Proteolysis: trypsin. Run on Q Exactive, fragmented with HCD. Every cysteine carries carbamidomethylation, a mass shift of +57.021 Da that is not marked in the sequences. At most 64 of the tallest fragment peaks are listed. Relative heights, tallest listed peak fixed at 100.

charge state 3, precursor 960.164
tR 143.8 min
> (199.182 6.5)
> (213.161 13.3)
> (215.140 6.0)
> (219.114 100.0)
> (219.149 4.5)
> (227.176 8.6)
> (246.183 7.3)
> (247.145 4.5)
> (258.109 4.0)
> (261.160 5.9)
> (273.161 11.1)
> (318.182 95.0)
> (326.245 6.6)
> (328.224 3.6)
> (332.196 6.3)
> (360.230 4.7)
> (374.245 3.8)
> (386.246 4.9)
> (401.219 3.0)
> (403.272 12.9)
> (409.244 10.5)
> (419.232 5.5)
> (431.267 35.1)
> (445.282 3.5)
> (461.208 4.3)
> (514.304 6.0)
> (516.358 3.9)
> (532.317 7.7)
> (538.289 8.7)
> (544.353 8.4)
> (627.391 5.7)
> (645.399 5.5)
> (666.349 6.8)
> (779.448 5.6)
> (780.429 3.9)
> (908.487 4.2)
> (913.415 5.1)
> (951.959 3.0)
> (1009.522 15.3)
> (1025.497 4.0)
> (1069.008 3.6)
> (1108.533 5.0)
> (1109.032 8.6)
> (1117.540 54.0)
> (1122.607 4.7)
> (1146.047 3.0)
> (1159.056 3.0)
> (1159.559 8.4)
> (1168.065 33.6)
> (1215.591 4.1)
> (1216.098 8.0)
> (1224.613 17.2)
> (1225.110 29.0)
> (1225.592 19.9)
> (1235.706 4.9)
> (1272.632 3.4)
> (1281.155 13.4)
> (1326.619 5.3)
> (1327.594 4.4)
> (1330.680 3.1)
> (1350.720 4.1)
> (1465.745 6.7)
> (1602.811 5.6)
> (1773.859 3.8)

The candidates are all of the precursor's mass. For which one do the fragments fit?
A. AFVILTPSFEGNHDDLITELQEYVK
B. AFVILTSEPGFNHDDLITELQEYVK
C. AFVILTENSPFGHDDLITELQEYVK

Choose A, AFVILTPSFEGNHDDLITELQEYVK. Matched fragment ions of the b and y series: 25 for A, 21 for B and 21 for C.

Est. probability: 99%
Ions assigned: internal-IL-CO 199.182, internal-VI 213.161, internal-LT 215.140, b2 219.114, internal-FV-CO 219.149, internal-IL 227.176, y2 246.183, internal-FV 247.145, internal-QE 258.109, b3 318.182, internal-VIL 326.245, internal-ILT 328.224, internal-FVI 360.230, a4 403.272, y3 409.244, b4 431.267, internal-PSFE 461.208, a5 516.358, y4 538.289, b5 544.353, b6-H2O 627.391, b6 645.399, y5 666.349, y7 908.487, y16 2+ 951.959, y8 1009.522, y17 2+ 1025.497, y18 2+ 1069.008, y19-H2O 2+ 1108.533, y19-NH3 2+ 1109.032, y19 2+ 1117.540, y9 1122.607, y20-H2O 2+ 1159.056, y20-NH3 2+ 1159.559, y20 2+ 1168.065, y21-H2O 2+ 1215.591, y21-NH3 2+ 1216.098, y21 2+ 1224.613, y21 2+ 13C 1225.110, y10 1235.706, y22-NH3 2+ 1272.632, y22 2+ 1281.155, y23 2+ 1330.680, y11 1350.720, y12 1465.745, y13 1602.811, y15 1773.859